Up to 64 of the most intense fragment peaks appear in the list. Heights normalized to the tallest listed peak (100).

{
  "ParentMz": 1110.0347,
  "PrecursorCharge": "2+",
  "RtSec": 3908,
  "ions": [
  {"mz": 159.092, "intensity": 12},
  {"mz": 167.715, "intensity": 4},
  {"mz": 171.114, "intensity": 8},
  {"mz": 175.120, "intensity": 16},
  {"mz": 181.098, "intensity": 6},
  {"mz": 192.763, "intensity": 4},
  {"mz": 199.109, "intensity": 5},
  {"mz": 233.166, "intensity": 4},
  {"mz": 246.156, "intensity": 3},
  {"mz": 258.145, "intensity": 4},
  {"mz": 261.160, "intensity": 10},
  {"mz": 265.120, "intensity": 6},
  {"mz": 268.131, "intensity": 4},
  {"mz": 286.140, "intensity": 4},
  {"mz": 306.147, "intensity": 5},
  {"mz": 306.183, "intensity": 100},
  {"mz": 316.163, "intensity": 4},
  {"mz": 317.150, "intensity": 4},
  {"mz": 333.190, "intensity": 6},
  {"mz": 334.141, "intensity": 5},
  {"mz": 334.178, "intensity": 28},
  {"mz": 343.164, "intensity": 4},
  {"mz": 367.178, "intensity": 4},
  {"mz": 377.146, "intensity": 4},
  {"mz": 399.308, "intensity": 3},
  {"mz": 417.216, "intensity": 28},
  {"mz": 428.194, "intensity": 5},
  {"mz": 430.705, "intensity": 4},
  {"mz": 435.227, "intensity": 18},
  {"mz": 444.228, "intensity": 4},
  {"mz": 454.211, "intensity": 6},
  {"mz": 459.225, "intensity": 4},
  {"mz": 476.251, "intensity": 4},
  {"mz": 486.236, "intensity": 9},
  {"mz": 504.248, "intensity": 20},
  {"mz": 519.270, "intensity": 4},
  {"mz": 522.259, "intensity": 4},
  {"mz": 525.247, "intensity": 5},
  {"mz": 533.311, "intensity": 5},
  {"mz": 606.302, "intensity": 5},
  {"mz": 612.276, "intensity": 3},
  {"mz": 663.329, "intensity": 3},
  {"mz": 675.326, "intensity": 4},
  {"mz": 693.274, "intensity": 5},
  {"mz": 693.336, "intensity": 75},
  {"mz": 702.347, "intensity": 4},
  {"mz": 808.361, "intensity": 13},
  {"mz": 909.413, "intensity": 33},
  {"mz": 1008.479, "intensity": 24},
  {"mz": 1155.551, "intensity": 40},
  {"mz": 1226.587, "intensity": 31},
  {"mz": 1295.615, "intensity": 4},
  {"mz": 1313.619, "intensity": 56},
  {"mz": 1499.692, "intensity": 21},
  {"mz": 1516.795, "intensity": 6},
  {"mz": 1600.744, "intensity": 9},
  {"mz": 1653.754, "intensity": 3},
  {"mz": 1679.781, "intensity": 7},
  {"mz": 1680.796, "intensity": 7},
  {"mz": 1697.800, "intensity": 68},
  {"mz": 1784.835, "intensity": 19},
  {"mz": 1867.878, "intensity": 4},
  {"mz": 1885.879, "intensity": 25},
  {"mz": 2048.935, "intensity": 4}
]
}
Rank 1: (cam)-IYTSPTWSAFVTDSSWSAR [85%]; something unlisted [15%]
Modifications: carbamidomethylation on the N-terminus
Molecular formula: C101H143N25O32
Calculated monoisotopic mass: 2218.0331 Da
Matched intensity: 86%
Backbone bonds with an ion: 18 of 18
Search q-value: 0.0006
Organism: Homo sapiens
Residues whose order the peaks leave open: none
Matched peaks:
175.12	y1
246.16	y2
333.19	y3
519.27	y4
606.30	y5
693.34	y6
808.36	y7
909.41	y8
1008.48	y9
1155.55	y10
1226.59	y11
1313.62	y12
1499.69	y13
1600.74	y14
1697.80	y15
1784.84	y16
1885.88	y17
2048.94	y18
171.11	b1
334.18	b2
435.23	b3
522.26	b4
675.33	y6-H2O
1295.62	y12-H2O
1679.78	y15-H2O
1867.88	y17-H2O
417.22	b3-H2O
504.25	b4-H2O
702.35	b6-H2O
306.18	a2
181.10	int PT-H2O
199.11	int PT
265.12	int YT
268.13	int TSP-H2O
286.14	int TSP
306.15	int SAF
159.09	imm W
1680.80	y15-H2O iso1

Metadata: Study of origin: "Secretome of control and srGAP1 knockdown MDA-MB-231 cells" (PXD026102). Species: Homo sapiens. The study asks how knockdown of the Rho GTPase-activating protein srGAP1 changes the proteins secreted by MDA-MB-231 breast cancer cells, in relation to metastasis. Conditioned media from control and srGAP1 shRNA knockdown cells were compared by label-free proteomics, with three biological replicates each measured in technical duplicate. Experimental condition: strain: MDA-MB-231; material: conditioned medium (secretome); health: breast cancer; time: 48 h conditioning. The digest was prepared with trypsin. Acquired on Q Exactive HF.